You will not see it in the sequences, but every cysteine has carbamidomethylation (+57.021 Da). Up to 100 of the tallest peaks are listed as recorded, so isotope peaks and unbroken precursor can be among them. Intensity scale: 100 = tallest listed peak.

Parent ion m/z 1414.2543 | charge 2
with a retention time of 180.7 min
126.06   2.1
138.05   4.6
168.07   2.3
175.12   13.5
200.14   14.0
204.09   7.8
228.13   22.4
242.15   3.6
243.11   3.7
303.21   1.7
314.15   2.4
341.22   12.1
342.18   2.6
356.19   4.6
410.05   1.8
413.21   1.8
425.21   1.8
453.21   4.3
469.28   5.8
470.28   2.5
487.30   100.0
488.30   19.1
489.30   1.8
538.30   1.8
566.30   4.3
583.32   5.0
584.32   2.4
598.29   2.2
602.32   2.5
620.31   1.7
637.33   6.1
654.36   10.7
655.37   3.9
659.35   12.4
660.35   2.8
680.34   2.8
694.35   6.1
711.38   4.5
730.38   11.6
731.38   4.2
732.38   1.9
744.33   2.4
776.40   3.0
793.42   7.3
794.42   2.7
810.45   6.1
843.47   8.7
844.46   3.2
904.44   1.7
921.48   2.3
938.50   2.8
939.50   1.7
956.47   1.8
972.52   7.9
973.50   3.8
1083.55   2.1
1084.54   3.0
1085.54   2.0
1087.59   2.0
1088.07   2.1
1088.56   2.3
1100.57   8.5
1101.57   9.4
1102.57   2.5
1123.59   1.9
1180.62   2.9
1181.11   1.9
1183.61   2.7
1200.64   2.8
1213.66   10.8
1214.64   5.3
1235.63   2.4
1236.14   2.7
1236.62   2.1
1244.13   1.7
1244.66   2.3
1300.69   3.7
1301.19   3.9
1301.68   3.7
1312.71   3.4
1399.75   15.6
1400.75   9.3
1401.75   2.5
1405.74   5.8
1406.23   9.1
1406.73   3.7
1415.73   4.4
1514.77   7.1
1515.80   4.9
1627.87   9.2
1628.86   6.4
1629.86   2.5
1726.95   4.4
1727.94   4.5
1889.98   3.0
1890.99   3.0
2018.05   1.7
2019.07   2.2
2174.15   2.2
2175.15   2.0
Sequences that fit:
1. NIIQNAGVQYVLDSVIQELAGDPSKR (very strong, 99%)
Modified residues: none
Chemical formula: C123H203N35O41
Calculated mass: 2826.4876 Da
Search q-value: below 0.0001
Protein match: alpha-mannosidase (DPMN_035724, A0A9D4M9P2)
Protein positions: 383-408
Neutral mass: 2826.494 Da
Order taken from the database: N1-I2, P23-S24
Ions assigned: y(1) at 175.12, a(2) at 200.14, b(2) at 228.13, int IQ at 242.15, int QN at 243.11, y(2) at 303.21, int QNA at 314.15, b(3) at 341.22, int NAGV at 342.18, int IQN at 356.19, b(4) at 469.28, b(4) isotope at 470.28, y(4) at 487.30, y(4) isotope at 488.30, y(4) 2nd isotope at 489.30, b(5)-NH3 at 566.30, b(5) at 583.32, b(5) isotope at 584.32, y(5) at 602.32, b(6)-NH3 at 637.33, b(6) at 654.36, b(6) isotope at 655.37, y(6) at 659.35, y(6) isotope at 660.35, b(7)-NH3 at 694.35, b(7) at 711.38, y(7) at 730.38, y(7) isotope at 731.38, b(8)-NH3 at 793.42, b(8)-NH3 isotope at 794.42, b(8) at 810.45, y(8) at 843.47, b(9)-NH3 at 921.48, b(9) at 938.50, b(9) isotope at 939.50, y(9) at 972.52, b(10)-H2O at 1083.55, b(10)-NH3 at 1084.54, b(10)-NH3 isotope at 1085.54, y(20)(2+) at 1087.59, y(10) at 1100.57, b(10) at 1101.57, b(10) isotope at 1102.57, b(11)-NH3 at 1183.61, b(11) at 1200.64, y(11) at 1213.66, y(23)-NH3(2+) at 1235.63, y(23)-NH3(2+) isotope at 1236.14, y(23)(2+) at 1244.13, y(24)(2+) at 1300.69, y(24)(2+) isotope at 1301.19, y(24)(2+) 2nd isotope at 1301.68, y(12) at 1312.71, y(13) at 1399.75, y(13) isotope at 1400.75, y(13) 2nd isotope at 1401.75, precursor-NH3(2+) at 1405.74, precursor-NH3(2+) isotope at 1406.23, precursor-NH3(2+) 2nd isotope at 1406.73, y(14) at 1514.77, y(15) at 1627.87, y(15) isotope at 1628.86, y(15) 2nd isotope at 1629.86, y(16) at 1726.95, y(17) at 1889.98, y(17) isotope at 1890.99, y(18) at 2018.05, y(18) isotope at 2019.07, y(20) at 2174.15, y(20) isotope at 2175.15

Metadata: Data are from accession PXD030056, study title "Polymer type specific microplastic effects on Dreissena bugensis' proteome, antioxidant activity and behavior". The sample analysed here came from Dreissena rostriformis bugensis. Recorded for this sample: material: digestive gland. Enzymatic digestion was performed using trypsin. Measured on Q Exactive HF-X.